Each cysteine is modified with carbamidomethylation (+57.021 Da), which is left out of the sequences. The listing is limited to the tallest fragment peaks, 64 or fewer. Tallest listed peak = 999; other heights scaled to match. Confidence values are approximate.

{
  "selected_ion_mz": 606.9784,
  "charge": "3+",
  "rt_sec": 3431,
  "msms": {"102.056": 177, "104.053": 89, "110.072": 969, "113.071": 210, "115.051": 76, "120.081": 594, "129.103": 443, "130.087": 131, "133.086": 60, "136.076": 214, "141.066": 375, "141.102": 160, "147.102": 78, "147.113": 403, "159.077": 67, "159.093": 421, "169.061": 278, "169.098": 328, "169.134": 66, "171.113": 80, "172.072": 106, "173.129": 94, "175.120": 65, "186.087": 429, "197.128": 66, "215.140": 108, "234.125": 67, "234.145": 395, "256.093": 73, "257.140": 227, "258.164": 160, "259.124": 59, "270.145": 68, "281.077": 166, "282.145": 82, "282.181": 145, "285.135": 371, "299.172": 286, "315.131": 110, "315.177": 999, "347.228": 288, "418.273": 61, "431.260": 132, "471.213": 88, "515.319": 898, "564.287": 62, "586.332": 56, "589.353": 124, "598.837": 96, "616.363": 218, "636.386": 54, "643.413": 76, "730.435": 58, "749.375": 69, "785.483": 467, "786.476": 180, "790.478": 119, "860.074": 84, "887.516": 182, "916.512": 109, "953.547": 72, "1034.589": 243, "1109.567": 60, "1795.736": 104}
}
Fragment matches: 147.113 (y1) | 234.145 (y2) | 347.228 (y3) | 515.319 (y5) | 258.164 (y5^2+) | 616.363 (y6) | 786.476 (y8) | 887.516 (y9) | 1034.589 (y10) | 586.332 (y11^2+) | 186.087 (b2) | 315.131 (b3) | 129.103 (y1-H2O) | 130.087 (y1-NH3) | 169.061 (b2-NH3) | 141.066 (internal-TG-H2O) | 141.102 (internal-PA-CO) | 159.077 (internal-TG) | 169.098 (internal-PA) | 171.113 (internal-GI) | 197.128 (internal-IT-H2O) | 215.140 (internal-IT) | 257.140 (internal-FH-CO) | 270.145 (internal-TPA) | 282.181 (internal-PAL) | 285.135 (internal-FH) | 471.213 (internal-WFH) | 102.056 (immonium E) | 110.072 (immonium H) | 120.081 (immonium F) | 159.093 (immonium W)
Top hit: NAEWFHFTGITPALSK, 99%
Modified residues: none
Chemical formula: C86H123N21O23
Monoisotopic mass: 1817.9101 Da
Precursor mass error: +1.8 ppm
Explained intensity: 66%
Cleavages seen: 11 of 15
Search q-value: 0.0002

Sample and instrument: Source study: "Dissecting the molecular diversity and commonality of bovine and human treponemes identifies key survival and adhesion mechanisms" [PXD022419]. The proteins were cleaved with trypsin. These spectra were measured on Q Exactive.